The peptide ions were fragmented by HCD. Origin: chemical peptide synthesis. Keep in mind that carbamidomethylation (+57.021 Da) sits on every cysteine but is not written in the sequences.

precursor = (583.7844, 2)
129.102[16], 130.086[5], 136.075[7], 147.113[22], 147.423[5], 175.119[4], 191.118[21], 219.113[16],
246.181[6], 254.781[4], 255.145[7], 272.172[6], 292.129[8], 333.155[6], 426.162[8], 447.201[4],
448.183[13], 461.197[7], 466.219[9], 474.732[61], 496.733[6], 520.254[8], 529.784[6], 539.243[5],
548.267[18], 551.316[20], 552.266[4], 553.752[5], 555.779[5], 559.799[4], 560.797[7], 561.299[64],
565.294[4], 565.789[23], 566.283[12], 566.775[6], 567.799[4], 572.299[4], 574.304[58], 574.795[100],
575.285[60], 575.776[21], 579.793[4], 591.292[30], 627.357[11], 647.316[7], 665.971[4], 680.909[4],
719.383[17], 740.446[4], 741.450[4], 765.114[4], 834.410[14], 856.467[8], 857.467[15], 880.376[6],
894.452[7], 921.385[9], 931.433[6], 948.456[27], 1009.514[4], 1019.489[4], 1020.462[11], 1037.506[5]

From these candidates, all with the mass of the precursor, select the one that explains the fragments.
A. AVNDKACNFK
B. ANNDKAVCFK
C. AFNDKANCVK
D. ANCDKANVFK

Result: C, AFNDKANCVK.

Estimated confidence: 0.99
Interpreted peaks:
129.102  y1-18
130.086  y1-17
147.113  y1
191.118  a2
219.113  b2
246.181  y2
333.155  b3
448.183  b4
461.197  b8(2+)
466.219  y8-17(2+)
474.732  y8(2+)
520.254  y4
548.267  y9(2+)
591.292  y5
647.316  b6
719.383  y6
834.410  y7
921.385  b8
931.433  y8-17
948.456  y8
1020.462  b9